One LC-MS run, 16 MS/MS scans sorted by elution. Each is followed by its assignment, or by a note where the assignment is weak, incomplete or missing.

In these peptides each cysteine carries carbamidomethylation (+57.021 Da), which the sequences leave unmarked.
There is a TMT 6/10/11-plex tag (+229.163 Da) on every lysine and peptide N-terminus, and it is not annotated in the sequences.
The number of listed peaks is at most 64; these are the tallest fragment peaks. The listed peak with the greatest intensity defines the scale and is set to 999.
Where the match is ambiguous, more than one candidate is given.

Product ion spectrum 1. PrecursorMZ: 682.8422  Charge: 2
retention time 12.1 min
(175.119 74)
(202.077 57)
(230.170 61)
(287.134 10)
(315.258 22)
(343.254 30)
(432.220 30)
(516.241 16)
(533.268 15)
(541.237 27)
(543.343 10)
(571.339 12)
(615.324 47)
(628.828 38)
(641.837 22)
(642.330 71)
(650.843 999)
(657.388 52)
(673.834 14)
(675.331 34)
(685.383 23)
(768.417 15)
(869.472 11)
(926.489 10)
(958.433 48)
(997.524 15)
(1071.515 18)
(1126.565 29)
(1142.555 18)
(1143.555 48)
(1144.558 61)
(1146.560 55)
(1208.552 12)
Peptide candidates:
1) LNNNM(+15.99)TGAER (confidence 90%)
Peak identities:
- 175.119: y1
- 432.220: y4
- 533.268: y5
- 343.254: b1
- 571.339: b3
- 685.383: b4
- 287.134: y2-NH3
- 516.241: y5-NH3
- 958.433: y9-CH4SO
- 768.417: b5-CH4SO
- 869.472: b6-CH4SO
- 926.489: b7-CH4SO
- 997.524: b8-CH4SO
- 1126.565: b9-CH4SO
- 315.258: a1
- 543.343: a3
- 657.388: a4
- 650.843: precursor-CH4SO++
- 673.834: precursor-H2O++
- 230.170: cleaved tag

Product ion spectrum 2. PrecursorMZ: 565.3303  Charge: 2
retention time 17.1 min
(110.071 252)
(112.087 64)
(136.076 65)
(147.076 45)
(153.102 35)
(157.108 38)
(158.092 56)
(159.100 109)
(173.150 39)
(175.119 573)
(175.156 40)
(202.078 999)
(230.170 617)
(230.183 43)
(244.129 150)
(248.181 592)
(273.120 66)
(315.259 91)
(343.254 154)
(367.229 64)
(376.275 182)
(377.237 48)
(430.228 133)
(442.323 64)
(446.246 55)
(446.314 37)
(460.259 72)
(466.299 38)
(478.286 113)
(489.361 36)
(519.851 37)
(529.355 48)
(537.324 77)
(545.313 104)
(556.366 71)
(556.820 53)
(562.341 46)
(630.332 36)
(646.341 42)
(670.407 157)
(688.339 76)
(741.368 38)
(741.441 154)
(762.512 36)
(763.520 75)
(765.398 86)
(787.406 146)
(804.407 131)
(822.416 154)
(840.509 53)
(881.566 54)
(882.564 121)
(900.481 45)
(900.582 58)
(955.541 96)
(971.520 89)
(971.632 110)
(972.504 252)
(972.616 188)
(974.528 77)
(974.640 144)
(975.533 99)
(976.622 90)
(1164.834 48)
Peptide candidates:
1) IVNNAVDR (confidence 95%)
Peak identities:
- 175.119: y1
- 688.339: y6
- 787.406: y7
- 343.254: b1
- 442.323: b2
- 556.366: b3
- 670.407: b4
- 741.441: b5
- 840.509: b6
- 955.541: b7
- 157.108: y1-H2O
- 158.092: y1-NH3
- 273.120: y2-NH3
- 315.259: a1
- 556.820: precursor-NH3++
- 112.087: immonium R-NH3
- 230.170: cleaved tag

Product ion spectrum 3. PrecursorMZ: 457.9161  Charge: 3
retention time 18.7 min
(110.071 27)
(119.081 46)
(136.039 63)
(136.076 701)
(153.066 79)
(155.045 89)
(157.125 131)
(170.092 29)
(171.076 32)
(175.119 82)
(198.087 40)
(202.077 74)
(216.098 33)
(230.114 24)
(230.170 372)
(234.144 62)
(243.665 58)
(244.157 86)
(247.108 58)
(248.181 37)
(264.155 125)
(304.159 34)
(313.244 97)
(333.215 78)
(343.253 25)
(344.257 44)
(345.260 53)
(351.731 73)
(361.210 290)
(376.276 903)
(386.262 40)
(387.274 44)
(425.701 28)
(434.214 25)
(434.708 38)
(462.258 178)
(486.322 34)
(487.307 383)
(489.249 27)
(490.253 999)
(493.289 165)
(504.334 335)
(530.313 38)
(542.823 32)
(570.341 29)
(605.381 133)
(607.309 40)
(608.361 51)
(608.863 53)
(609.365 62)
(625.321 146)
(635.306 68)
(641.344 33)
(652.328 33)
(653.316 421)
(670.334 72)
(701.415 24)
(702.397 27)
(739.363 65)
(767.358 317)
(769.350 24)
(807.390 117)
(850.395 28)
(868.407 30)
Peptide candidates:
1) MEYNTQK (confidence 95%)
Peak identities:
- 376.276: y1
- 504.334: y2
- 605.381: y3
- 361.210: b1
- 490.253: b2
- 653.316: b3
- 767.358: b4
- 868.407: b5
- 486.322: y2-H2O
- 487.307: y2-NH3
- 244.157: y2-NH3++
- 701.415: y4-H2O
- 702.397: y4-NH3
- 635.306: b3-H2O
- 850.395: b5-H2O
- 333.215: a1
- 462.258: a2
- 625.321: a3
- 739.363: a4
- 198.087: internal-NT-H2O
- 216.098: internal-NT
- 230.114: internal-TQ
- 136.076: immonium Y
- 230.170: cleaved tag

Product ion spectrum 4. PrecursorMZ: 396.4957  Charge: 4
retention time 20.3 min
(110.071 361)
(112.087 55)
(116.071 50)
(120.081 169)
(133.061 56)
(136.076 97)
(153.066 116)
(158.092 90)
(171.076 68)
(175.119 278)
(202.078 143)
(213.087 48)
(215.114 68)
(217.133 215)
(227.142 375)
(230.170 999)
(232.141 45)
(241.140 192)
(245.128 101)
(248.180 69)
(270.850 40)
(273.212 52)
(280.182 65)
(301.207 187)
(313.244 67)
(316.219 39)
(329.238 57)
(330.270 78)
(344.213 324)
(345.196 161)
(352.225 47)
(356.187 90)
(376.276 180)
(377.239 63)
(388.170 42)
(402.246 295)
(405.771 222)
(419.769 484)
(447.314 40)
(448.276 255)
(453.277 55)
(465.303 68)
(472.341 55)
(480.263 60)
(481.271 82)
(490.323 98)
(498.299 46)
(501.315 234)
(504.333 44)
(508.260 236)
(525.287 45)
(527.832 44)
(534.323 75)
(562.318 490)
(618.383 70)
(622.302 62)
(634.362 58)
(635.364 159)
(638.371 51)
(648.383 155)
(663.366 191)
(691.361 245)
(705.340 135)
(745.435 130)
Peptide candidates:
1) NHKPFVGLGR (confidence 95%)
Peak identities:
- 175.119: y1
- 232.141: y2
- 402.246: y4
- 501.315: y5
- 648.383: y6
- 745.435: y7
- 344.213: b1
- 481.271: b2
- 241.140: b2++
- 419.769: b3++
- 280.182: b3+++
- 158.092: y1-NH3
- 215.114: y2-NH3
- 316.219: a1
- 453.277: a2
- 110.071: immonium H
- 112.087: immonium R-NH3
- 120.081: immonium F
- 230.170: cleaved tag

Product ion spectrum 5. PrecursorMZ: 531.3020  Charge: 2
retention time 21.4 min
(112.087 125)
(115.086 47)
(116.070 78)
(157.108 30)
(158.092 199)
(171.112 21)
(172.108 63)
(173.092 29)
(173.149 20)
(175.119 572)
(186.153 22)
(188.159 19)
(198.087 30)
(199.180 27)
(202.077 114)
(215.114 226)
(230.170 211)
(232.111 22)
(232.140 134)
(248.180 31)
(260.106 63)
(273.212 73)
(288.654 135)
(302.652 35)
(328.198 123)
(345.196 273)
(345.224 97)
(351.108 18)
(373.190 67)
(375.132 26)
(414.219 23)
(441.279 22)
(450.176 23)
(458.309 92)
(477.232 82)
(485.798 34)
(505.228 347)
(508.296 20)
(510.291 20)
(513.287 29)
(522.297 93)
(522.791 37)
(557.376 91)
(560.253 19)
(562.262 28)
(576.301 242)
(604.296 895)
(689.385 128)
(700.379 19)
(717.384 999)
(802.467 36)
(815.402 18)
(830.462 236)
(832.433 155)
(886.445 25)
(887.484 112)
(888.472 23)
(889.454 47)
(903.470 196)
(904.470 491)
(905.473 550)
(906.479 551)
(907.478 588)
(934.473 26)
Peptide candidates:
1) DCVIIGR (confidence 90%)
Peak identities:
- 175.119: y1
- 232.140: y2
- 345.224: y3
- 458.309: y4
- 557.376: y5
- 345.196: b1
- 505.228: b2
- 604.296: b3
- 717.384: b4
- 830.462: b5
- 887.484: b6
- 157.108: y1-H2O
- 158.092: y1-NH3
- 215.114: y2-NH3
- 328.198: y3-NH3
- 441.279: y4-NH3
- 700.379: y6-NH3
- 477.232: a2
- 576.301: a3
- 689.385: a4
- 802.467: a5
- 522.297: precursor-H2O++
- 522.791: precursor-NH3++
- 171.112: internal-IG
- 232.111: internal-CV-CO
- 260.106: internal-CV
- 373.190: internal-CVI
- 112.087: immonium R-NH3
- 230.170: cleaved tag

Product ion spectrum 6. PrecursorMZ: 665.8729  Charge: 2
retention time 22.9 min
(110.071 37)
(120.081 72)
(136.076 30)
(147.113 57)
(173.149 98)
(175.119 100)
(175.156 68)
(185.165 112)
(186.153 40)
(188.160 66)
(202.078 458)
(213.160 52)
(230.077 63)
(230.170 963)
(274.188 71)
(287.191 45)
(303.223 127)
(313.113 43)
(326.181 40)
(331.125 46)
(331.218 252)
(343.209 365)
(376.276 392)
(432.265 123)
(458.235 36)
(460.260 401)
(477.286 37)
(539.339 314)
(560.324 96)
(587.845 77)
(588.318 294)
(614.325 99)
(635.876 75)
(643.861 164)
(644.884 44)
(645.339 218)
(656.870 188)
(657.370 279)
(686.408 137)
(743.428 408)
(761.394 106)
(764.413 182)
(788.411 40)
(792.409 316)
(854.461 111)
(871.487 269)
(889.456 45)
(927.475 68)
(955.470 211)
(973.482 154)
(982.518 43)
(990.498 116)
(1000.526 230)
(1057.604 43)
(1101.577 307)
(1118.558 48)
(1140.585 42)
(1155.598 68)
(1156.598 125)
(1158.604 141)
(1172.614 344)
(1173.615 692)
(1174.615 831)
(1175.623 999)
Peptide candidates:
1) TEQGFYK (confidence 95%)
Peak identities:
- 376.276: y1
- 539.339: y2
- 686.408: y3
- 743.428: y4
- 871.487: y5
- 1000.526: y6
- 331.218: b1
- 460.260: b2
- 588.318: b3
- 645.339: b4
- 792.409: b5
- 955.470: b6
- 854.461: y5-NH3
- 982.518: y6-H2O
- 303.223: a1
- 432.265: a2
- 560.324: a3
- 764.413: a5
- 927.475: a6
- 656.870: precursor-H2O++
- 120.081: immonium F
- 136.076: immonium Y
- 230.170: cleaved tag
- 657.370: precursor-H2O++ 13C

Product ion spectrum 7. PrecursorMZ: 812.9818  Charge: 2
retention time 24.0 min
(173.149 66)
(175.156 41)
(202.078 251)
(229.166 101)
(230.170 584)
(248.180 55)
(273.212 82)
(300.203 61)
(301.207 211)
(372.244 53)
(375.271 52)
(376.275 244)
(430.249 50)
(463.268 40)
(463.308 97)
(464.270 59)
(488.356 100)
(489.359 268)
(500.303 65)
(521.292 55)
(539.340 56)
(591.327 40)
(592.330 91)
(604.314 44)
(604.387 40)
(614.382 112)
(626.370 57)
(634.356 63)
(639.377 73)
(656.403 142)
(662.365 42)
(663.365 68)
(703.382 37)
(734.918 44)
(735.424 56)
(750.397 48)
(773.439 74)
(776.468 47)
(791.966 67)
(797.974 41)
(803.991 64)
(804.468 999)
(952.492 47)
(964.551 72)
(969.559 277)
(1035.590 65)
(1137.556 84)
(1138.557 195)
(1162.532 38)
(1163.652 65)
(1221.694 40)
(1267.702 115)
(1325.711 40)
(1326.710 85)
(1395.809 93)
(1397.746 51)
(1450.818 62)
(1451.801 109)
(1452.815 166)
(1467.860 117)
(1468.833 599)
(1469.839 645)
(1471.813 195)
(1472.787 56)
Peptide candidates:
1) AAQRPVFSYK (confidence 98%)
Peak identities:
- 376.275: y1
- 539.340: y2
- 626.370: y3
- 773.439: y4
- 969.559: y6
- 301.207: b1
- 372.244: b2
- 500.303: b3
- 656.403: b4
- 639.377: b4-NH3
- 273.212: a1
- 804.468: precursor-NH3++
- 230.170: cleaved tag

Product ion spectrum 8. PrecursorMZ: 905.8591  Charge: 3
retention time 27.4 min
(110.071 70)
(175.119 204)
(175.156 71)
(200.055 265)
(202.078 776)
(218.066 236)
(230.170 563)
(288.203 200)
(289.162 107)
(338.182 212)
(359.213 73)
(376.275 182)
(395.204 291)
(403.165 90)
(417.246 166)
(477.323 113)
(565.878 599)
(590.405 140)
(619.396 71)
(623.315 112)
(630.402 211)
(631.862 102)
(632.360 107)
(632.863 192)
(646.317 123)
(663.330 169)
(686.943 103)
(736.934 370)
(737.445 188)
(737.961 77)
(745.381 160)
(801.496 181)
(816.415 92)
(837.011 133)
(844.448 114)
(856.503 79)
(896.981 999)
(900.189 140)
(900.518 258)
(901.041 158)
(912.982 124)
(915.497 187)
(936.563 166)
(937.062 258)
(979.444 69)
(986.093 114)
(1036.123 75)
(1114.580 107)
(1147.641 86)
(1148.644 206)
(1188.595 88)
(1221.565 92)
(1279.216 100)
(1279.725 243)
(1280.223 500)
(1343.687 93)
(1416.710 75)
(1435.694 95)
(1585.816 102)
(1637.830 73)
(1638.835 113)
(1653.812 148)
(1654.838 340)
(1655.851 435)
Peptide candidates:
1) KKADEITQAQAVVGGDEIR (confidence 99%)
Peak identities:
- 175.119: y1
- 288.203: y2
- 417.246: y3
- 646.317: y6
- 745.381: y7
- 844.448: y8
- 915.497: y9
- 1114.580: y11
- 1343.687: y13
- 1585.816: y15
- 565.878: b4++
- 630.402: b5++
- 686.943: b6++
- 801.496: b8++
- 837.011: b9++
- 901.041: b10++
- 936.563: b11++
- 986.093: b12++
- 900.189: precursor-NH3+++
- 230.170: cleaved tag
- 900.518: precursor-NH3+++ 13C
- 937.062: b11++ 13C

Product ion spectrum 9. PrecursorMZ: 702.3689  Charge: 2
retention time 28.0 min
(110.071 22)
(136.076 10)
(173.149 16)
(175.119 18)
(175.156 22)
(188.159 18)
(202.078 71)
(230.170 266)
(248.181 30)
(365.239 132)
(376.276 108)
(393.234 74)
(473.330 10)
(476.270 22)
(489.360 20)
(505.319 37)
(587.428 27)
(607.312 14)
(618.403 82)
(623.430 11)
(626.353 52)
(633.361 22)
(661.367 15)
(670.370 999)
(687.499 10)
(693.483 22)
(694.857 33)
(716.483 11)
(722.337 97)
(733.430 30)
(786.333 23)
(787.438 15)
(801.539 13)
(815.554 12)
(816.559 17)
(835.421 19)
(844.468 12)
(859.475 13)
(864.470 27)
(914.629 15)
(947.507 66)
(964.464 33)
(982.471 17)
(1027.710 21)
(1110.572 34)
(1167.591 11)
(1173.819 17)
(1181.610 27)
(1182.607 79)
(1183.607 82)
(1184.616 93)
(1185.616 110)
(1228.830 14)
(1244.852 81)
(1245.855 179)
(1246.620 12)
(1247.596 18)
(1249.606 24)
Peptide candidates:
1) YM(+15.99)MDIEK (confidence 85%)
2) YMM(+15.99)DIEK (confidence 5%)
Too few site-determining ions to place the modification firmly.
Peak identities, assuming the first:
- 376.276: y1
- 505.319: y2
- 618.403: y3
- 733.430: y4
- 864.470: y5
- 393.234: b1
- 786.333: b4
- 947.507: y6-CH4SO
- 476.270: b2-CH4SO
- 607.312: b3-CH4SO
- 722.337: b4-CH4SO
- 835.421: b5-CH4SO
- 964.464: b6-CH4SO
- 365.239: a1
- 670.370: precursor-CH4SO++
- 136.076: immonium Y
- 230.170: cleaved tag

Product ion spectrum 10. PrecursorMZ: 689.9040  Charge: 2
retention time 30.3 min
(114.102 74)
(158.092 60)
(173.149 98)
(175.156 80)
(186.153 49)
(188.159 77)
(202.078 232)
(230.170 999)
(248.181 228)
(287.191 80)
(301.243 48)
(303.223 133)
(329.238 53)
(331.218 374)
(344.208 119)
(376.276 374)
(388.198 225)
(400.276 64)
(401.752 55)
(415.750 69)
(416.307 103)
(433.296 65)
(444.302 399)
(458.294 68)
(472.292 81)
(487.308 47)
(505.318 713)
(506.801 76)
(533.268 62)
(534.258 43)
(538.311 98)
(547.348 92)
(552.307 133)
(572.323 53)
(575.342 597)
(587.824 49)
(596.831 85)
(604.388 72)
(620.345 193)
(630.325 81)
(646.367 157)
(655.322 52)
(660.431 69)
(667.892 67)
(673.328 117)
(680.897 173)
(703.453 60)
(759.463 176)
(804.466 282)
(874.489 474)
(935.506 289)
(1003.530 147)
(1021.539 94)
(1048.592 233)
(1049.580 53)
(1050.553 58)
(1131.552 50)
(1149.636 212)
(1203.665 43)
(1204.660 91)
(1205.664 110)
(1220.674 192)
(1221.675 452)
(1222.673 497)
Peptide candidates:
1) TLMIADEK (confidence 80%)
Peak identities:
- 376.276: y1
- 505.318: y2
- 620.345: y3
- 804.466: y5
- 935.506: y6
- 1048.592: y7
- 331.218: b1
- 444.302: b2
- 575.342: b3
- 759.463: b5
- 874.489: b6
- 1003.530: b7
- 487.308: y2-H2O
- 303.223: a1
- 416.307: a2
- 547.348: a3
- 680.897: precursor-H2O++
- 230.170: cleaved tag

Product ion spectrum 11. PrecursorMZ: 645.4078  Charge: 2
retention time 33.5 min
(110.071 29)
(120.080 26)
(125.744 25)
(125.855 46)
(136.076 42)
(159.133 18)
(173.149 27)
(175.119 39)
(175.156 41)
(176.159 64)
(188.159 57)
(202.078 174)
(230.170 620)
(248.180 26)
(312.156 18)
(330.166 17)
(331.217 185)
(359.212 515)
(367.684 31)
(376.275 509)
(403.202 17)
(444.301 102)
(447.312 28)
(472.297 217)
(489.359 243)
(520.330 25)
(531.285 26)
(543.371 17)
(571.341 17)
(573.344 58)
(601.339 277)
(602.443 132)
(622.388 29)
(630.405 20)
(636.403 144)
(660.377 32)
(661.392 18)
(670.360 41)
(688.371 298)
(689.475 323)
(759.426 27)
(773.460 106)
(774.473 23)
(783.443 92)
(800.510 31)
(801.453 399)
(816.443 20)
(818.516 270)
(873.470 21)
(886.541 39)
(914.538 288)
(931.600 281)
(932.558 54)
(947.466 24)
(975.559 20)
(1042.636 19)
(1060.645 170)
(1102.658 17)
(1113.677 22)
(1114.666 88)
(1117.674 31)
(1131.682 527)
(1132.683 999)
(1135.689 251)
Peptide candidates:
1) EIESLIK (confidence 85%)
2) ELESILK (confidence 10%)
The I/L forms fit the peaks equally well.
Peak identities, assuming the first:
- 376.275: y1
- 489.359: y2
- 602.443: y3
- 689.475: y4
- 818.516: y5
- 931.600: y6
- 359.212: b1
- 472.297: b2
- 601.339: b3
- 688.371: b4
- 801.453: b5
- 914.538: b6
- 800.510: y5-H2O
- 670.360: b4-H2O
- 783.443: b5-H2O
- 331.217: a1
- 444.301: a2
- 573.344: a3
- 660.377: a4
- 773.460: a5
- 886.541: a6
- 636.403: precursor-H2O++
- 312.156: internal-IES-H2O
- 330.166: internal-IES
- 230.170: cleaved tag

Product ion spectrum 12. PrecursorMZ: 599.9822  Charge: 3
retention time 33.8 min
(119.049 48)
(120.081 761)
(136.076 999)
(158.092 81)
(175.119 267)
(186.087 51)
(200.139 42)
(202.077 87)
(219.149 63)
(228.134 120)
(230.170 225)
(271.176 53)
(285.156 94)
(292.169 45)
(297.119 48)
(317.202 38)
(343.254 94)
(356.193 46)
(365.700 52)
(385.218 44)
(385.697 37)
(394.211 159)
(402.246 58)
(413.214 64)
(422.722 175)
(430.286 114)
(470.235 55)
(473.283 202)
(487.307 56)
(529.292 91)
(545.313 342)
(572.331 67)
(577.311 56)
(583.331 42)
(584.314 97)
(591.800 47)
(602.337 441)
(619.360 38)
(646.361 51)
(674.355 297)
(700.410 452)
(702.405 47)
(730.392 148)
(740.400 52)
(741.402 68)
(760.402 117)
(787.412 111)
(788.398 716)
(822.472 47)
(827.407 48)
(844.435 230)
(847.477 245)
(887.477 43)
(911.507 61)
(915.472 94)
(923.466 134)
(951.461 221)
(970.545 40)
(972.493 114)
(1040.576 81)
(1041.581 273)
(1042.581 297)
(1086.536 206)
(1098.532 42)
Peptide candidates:
1) LSDENYFVQANLR (confidence 99%)
Peak identities:
- 175.119: y1
- 402.246: y3
- 473.283: y4
- 700.410: y6
- 847.477: y7
- 343.254: b1
- 430.286: b2
- 545.313: b3
- 674.355: b4
- 788.398: b5
- 951.461: b6
- 1098.532: b7
- 158.092: y1-NH3
- 271.176: y2-NH3
- 385.218: y3-NH3
- 584.314: y5-NH3
- 646.361: a4
- 760.402: a5
- 923.466: a6
- 186.087: internal-AN
- 200.139: internal-VQ-CO
- 228.134: internal-VQ
- 413.214: internal-VQAN
- 120.081: immonium F
- 136.076: immonium Y
- 230.170: cleaved tag

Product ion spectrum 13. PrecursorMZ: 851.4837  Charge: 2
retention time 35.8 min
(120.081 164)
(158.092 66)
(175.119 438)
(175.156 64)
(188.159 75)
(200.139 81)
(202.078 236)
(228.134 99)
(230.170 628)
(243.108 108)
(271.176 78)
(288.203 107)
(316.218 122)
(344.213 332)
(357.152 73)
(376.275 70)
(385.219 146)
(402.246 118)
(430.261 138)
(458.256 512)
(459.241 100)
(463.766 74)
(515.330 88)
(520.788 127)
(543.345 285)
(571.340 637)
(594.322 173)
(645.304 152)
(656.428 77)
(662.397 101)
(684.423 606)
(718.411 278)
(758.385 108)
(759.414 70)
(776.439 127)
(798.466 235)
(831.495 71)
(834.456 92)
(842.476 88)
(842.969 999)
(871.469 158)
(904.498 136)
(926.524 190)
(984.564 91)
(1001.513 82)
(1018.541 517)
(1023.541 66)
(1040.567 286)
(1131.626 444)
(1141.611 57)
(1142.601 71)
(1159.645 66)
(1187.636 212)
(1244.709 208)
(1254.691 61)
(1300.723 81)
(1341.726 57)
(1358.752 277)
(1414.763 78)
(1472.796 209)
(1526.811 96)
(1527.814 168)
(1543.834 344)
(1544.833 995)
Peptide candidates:
1) NDADLIIPNMK (confidence 80%)
Peak identities:
- 376.275: y1
- 718.411: y4
- 831.495: y5
- 1358.752: y10
- 344.213: b1
- 459.241: b2
- 645.304: b4
- 758.385: b5
- 871.469: b6
- 984.564: b7
- 1341.726: y10-NH3
- 316.218: a1
- 842.476: precursor-H2O++
- 842.969: precursor-NH3++
- 230.170: cleaved tag

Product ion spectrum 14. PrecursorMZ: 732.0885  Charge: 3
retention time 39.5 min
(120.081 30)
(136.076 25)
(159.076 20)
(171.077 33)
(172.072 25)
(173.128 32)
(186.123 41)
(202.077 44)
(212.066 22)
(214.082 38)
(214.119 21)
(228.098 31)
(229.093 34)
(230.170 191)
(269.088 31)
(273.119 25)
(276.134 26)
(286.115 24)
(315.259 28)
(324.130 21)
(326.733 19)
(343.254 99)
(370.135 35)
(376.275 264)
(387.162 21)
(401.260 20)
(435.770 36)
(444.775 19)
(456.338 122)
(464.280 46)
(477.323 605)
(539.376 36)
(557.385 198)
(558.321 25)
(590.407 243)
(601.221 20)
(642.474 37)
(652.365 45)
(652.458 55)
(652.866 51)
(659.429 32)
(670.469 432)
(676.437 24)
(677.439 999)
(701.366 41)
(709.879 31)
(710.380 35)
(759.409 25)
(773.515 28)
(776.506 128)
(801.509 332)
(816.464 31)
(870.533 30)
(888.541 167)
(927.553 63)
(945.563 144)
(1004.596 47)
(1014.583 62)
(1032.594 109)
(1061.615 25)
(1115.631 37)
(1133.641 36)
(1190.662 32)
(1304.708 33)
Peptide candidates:
1) LITLMSGSSGNNISITK (confidence 99%)
Peak identities:
- 376.275: y1
- 477.323: y2
- 590.407: y3
- 677.439: y4
- 343.254: b1
- 456.338: b2
- 557.385: b3
- 670.469: b4
- 801.509: b5
- 888.541: b6
- 945.563: b7
- 1032.594: b8
- 659.429: y4-H2O
- 539.376: b3-H2O
- 652.458: b4-H2O
- 870.533: b6-H2O
- 927.553: b7-H2O
- 1014.583: b8-H2O
- 315.259: a1
- 642.474: a4
- 773.515: a5
- 1004.596: a8
- 172.072: internal-GN
- 229.093: internal-NN
- 286.115: internal-GNN
- 230.170: cleaved tag

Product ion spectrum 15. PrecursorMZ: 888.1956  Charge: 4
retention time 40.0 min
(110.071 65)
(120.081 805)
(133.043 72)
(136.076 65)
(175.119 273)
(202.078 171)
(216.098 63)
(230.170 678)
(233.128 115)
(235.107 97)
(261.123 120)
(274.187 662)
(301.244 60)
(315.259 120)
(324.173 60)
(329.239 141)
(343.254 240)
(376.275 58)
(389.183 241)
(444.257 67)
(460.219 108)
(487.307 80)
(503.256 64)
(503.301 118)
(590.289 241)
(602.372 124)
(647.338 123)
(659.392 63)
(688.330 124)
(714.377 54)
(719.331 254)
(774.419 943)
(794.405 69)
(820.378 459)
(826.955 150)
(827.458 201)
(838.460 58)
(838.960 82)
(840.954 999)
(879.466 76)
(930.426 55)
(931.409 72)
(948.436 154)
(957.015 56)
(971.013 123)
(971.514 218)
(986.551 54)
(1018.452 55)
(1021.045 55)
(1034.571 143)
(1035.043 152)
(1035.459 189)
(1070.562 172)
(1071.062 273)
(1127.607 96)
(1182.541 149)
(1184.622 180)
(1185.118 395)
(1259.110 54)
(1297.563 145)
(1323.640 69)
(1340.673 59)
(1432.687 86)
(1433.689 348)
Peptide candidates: not identified

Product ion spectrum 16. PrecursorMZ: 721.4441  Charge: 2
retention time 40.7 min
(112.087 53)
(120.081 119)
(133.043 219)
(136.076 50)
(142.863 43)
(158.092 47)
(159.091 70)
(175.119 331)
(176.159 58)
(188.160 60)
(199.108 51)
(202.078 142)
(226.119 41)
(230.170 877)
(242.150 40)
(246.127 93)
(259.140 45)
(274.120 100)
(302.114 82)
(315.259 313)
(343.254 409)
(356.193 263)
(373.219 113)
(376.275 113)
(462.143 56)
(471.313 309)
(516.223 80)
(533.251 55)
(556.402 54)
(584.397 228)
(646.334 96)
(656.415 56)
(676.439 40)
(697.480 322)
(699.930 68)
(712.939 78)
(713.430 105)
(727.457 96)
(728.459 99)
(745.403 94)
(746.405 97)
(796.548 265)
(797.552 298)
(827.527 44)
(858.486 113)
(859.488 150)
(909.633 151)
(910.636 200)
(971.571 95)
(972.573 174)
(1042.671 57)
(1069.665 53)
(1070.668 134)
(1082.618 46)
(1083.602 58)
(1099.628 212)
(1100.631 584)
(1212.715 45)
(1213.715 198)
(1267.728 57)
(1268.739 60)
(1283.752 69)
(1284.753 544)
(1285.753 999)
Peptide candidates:
1) IQLLVLCPTR (confidence 98%)
Peak identities:
- 175.119: y1
- 373.219: y3
- 533.251: y4
- 646.334: y5
- 745.403: y6
- 858.486: y7
- 971.571: y8
- 1099.628: y9
- 343.254: b1
- 471.313: b2
- 584.397: b3
- 697.480: b4
- 796.548: b5
- 909.633: b6
- 1069.665: b7
- 158.092: y1-NH3
- 259.140: y2-NH3
- 356.193: y3-NH3
- 516.223: y4-NH3
- 315.259: a1
- 556.402: a3
- 112.087: immonium R-NH3
- 133.043: immonium C(cam)
- 230.170: cleaved tag

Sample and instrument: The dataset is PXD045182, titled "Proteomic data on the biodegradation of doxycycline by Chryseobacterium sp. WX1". Derived from Chryseobacterium sp. P567. Experimental condition: strain: WX1; material: cells; time: 24 h; medium: doxycycline degradation medium. Digestion protease: trypsin. The fragmentation method was HCD, and the measurements were made on Orbitrap Exploris 480.